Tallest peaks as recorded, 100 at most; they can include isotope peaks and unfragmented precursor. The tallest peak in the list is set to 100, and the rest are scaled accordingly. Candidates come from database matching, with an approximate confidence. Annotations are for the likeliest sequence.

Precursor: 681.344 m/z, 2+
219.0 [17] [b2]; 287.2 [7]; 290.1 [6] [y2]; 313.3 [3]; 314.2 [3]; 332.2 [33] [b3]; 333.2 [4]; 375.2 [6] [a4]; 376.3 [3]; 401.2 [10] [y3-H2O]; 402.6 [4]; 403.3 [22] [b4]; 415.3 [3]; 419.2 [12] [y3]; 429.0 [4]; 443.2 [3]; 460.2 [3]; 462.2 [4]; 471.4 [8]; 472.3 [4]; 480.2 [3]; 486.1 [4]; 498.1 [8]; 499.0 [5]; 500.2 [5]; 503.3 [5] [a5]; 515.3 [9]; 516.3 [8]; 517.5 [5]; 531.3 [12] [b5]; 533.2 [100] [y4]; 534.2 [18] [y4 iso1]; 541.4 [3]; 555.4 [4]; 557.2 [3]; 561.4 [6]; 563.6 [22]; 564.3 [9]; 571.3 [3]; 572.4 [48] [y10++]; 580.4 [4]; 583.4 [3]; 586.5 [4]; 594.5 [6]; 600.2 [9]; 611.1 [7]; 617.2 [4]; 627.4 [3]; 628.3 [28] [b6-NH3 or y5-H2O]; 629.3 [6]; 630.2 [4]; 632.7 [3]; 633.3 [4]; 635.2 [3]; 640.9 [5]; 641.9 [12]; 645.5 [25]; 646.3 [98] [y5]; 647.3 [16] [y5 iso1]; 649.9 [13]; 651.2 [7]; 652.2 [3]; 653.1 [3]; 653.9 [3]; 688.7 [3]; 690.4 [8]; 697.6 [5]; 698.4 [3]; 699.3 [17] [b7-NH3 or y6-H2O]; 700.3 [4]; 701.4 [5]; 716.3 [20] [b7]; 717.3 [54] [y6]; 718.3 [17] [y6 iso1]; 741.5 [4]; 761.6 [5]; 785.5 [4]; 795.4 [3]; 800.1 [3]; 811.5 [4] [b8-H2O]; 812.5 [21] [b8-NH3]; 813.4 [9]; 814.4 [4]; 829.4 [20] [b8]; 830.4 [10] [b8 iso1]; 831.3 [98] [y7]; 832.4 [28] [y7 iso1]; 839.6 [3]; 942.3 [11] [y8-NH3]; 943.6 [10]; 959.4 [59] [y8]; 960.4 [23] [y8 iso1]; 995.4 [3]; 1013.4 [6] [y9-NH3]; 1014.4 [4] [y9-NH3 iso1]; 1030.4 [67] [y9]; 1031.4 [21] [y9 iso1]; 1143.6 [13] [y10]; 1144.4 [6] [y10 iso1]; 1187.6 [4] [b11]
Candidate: AFLAQNAINT[+27.9949]DR
Assignment confidence: high, 90%
Alternative assignments: none in contention
Calculated mass: 1360.6735 Da | Intensity explained: 72% | Bond coverage: 10 of 11 | Protein match: Uncharacterized protein (TCDM_06825, V5BFQ6) | Location: 285-296 | Protein's organism: Trypanosoma cruzi | Observed mass: 1360.673 Da | Residues whose order the peaks leave open: A1-F2

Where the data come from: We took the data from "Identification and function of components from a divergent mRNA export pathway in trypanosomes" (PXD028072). The sample under study is from Trypanosoma cruzi Dm28c. Experimental condition: strain: Dm28c; treatment: pull-down bait TcSub2. Cleaved with trypsin. Recorded on LTQ Orbitrap XL ETD. The fragment scans are low resolution (about ±0.5 m/z).